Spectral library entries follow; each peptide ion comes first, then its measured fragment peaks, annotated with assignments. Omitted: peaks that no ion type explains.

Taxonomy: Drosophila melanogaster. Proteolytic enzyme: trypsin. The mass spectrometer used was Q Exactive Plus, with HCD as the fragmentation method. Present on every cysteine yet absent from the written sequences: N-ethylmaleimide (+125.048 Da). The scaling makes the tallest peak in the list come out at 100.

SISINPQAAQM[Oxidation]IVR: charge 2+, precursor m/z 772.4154
[173.129] 39 = a2
[175.119] 34 = y1
[201.124] 38 = b2
[270.145] 32 = b3-H2O
[288.156] 27 = b3
[315.166] 24 = internal SIN
[383.230] 18 = b4-H2O
[515.280] 51 = b5
[572.303] 11 = y10++
[733.408] 15 = y6
[804.440] 22 = y7
[965.553] 32 = y9-CH4SO
[1029.551] 100 = y9
[1079.603] 13 = y10-CH4SO
[1143.598] 36 = y10
Estimated confidence: 99%

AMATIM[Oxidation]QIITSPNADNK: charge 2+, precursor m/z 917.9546
[129.102] 14 = y1-H2O
[147.113] 6 = y1
[173.092] 5 = internal AT
[175.090] 12 = a2
[203.085] 24 = b2
[261.156] 20 = y2
[274.122] 10 = b3
[276.102] 15 = internal M[Oxidation]Q
[357.159] 37 = b4-H2O
[375.170] 28 = b4
[376.184] 12 = y3
[389.185] 20 = internal IM[Oxidation]Q
[447.220] 7 = y4
[460.259] 7 = a5
[470.244] 25 = b5-H2O
[488.253] 10 = b5
[490.231] 5 = internal TIM[Oxidation]Q
[502.268] 10 = internal IM[Oxidation]QI
[561.267] 6 = y5
[571.290] 6 = b6-CH4SO
[617.279] 8 = b6-H2O
[635.289] 7 = b6
[641.289] 11 = y6-NH3
[658.316] 88 = y6
[727.335] 5 = y7-H2O
[728.324] 6 = y7-NH3
[745.346] 62 = y7
[763.349] 13 = b7
[812.429] 7 = b8-CH4SO
[846.395] 76 = y8
[858.422] 10 = b8-H2O
[876.430] 17 = b8
[885.954] 7 = prec-CH4SO++
[908.949] 7 = prec-H2O++
[959.479] 100 = y9
[989.517] 6 = b9
[1072.564] 48 = y10
[1183.598] 13 = y11-NH3
[1200.624] 32 = y11
[1283.655] 20 = y12-CH4SO
[1347.659] 55 = y12
[1460.745] 10 = y13
Estimated confidence: 99%